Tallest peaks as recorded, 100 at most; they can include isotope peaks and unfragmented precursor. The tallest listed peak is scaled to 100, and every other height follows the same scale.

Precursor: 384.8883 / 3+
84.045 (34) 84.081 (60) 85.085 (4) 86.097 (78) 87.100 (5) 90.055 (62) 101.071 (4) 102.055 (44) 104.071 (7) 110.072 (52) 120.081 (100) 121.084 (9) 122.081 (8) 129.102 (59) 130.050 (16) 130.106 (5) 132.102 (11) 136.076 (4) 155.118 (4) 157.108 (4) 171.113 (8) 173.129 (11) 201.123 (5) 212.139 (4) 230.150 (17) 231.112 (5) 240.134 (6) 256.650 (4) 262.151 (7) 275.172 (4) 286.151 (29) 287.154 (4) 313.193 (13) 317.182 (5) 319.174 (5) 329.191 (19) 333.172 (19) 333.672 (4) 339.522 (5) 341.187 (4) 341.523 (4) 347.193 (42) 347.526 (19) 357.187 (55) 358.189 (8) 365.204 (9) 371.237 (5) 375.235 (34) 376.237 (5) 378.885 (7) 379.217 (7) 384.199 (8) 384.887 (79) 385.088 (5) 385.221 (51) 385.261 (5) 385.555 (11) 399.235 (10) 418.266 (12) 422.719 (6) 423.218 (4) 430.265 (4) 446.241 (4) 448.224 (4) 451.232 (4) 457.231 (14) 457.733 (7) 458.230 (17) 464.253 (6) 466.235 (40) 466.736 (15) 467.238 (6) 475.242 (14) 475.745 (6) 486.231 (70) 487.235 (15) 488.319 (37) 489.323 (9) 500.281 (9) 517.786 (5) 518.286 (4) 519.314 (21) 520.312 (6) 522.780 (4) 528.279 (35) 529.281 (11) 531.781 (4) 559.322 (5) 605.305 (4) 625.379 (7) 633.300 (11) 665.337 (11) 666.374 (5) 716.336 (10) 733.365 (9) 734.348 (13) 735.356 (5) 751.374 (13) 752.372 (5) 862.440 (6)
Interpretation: REIEHLSRL, probability 99%
Modifications: none
Precursor mass error: +1.7 ppm
Bond coverage: 6 of 8
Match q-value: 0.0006
Observed mass: 1151.643 Da
Order taken from the database: R1-E2, S7-R8
Peak identities:
384.887	parent^3
86.097	Imm-L/I
110.072	Imm-H
385.221	parent^3+i
102.055	Imm-E
488.319	y4
528.279	b4
375.235	y3
84.045	Imm-E-18
286.151	b2
333.172	b5^2
313.193	y5^2
529.281	b4+i
132.102	y1
385.555	parent^3+2i
665.337	b5
399.235	b3
500.281	a4
489.323	y4+i
378.885	parent-18^3
625.379	y5
379.217	parent-18^3+i
87.100	Imm-L/I+i
376.237	y3+i
371.237	a3
333.672	b5^2+i
287.154	b2+i
Probable co-eluting peptide: REAEFTKSIA (3+, m/z 384.54): y1 90.055, b3 357.187, y4 418.266, b4 486.231, y5 519.314, b5 633.300, b6 734.348, b7 862.440

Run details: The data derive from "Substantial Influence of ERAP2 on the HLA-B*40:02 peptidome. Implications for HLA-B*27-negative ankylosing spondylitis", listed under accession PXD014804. Sampled organism(s): Homo sapiens. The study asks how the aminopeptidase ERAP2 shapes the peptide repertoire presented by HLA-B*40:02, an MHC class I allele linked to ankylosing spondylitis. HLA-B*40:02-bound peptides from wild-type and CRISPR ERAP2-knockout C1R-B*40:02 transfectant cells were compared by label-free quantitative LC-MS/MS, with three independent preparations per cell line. Sample details: strain: HMy2.C1R transfected with HLA-B*40:02; material: B lymphoblastoid cells; extract: HLA class I-bound peptides (W6/32 immunoaffinity, acid elution). Note that the peptides were measured with no protease digestion. MS/MS on Q Exactive, fragmentation by HCD.